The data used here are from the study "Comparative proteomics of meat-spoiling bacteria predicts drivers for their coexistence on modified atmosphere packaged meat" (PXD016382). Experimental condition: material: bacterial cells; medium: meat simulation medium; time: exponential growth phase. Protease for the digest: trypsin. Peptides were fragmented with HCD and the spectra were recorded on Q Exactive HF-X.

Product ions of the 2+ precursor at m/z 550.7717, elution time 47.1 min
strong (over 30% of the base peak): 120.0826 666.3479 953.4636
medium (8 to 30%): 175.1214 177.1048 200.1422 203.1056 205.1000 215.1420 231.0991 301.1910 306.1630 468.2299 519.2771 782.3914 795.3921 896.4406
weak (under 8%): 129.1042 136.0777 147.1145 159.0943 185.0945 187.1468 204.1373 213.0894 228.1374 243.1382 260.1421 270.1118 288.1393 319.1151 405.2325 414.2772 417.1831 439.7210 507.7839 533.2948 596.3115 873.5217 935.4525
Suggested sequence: FGTEFNVMR (near certain, 99%)
Elemental formula: C49H73N13O14S; Calculated mass: 1099.5121 Da; Error: +15.2 ppm; Intensity explained: 73%; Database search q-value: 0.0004; Measured neutral mass: 1099.529 Da; Residues whose order the peaks leave open: none
Fragment ions:
ion	m/z
immonium F	120.0826
y5	666.3479
y8	953.4636
y6	795.3921
y4	519.2771
b2	205.1000
y8-18(2+)	468.2299
y7	896.4406
y1	175.1214
y2	306.1630
a2	177.1048
int. TE-28	203.1056
int. TE	231.0991
b3-18	288.1393
y8-18	935.4525
y3	405.2325
int. TE-18	213.0894
y7-18(2+)	439.7210
y4(2+)	260.1421
b4-18	417.1831